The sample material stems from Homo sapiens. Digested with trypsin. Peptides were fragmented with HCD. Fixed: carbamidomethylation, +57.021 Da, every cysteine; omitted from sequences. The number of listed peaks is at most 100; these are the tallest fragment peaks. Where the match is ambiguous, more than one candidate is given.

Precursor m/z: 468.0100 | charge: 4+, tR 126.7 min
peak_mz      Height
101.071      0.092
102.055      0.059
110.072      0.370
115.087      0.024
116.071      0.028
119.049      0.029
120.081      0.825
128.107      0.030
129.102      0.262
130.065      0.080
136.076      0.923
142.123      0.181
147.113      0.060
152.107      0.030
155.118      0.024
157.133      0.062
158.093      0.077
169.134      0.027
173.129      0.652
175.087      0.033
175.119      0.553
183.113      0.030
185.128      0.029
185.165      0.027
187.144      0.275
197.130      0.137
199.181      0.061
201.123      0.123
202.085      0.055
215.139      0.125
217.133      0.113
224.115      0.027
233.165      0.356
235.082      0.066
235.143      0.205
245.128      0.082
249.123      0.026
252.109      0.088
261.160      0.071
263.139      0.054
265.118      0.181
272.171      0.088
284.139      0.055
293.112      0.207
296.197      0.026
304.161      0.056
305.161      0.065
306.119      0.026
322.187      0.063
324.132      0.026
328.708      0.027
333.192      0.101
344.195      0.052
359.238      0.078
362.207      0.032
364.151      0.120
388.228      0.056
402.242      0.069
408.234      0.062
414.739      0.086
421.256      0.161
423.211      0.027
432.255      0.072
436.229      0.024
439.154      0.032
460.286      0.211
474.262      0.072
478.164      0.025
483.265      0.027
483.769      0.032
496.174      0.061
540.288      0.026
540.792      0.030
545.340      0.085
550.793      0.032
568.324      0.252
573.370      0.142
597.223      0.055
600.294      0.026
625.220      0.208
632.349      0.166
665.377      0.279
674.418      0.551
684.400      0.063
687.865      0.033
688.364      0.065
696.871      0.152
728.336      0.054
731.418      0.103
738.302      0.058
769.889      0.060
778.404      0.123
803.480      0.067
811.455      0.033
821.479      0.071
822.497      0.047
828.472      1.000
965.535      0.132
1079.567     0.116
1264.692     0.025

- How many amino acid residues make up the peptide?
  15 residues long.

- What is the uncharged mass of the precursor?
  (m/z − 1.00728) × 4 = 1868.011 Da.

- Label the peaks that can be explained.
  102.055 is imm. E; 110.072 is imm. H; 136.076 is imm. Y; 158.093 is y1-NH3; 175.119 is y1; 187.144 is a2; 197.130 is b2-H2O; 215.139 is b2; 296.197 is b3-H2O; 304.161 is y2; 364.151 is int(YEA); 414.739 is y6^2; 432.255 is y3; 436.229 is int(ALNH); 474.262 is y7-H2O^2; 483.265 is y7^2; 483.769 is y7^2+i; 540.288 is y8^2; 540.792 is y8^2+i; 545.340 is y4; 632.349 is y10^2; 687.865 is y11-H2O^2; 688.364 is y11-NH3^2; 696.871 is y11^2; 731.418 is y5; 769.889 is y12-NH3^2; 778.404 is y12^2; 828.472 is y6; 965.535 is y7; 1079.567 is y8

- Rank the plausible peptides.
  1. ITVYEALNHPWLKER (strong)

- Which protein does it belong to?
  Peripheral plasma membrane protein CASK (CASK, O14936), residues 265 to 279.

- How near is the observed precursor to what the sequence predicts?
  Against the calculated m/z of 468.0059, the error is +8.8 ppm.

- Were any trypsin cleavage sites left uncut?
  1 altogether: after K13.

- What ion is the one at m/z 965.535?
  Peak at m/z 965.535, assigned y7: the last 7 residues (HPWLKER), charge 1+.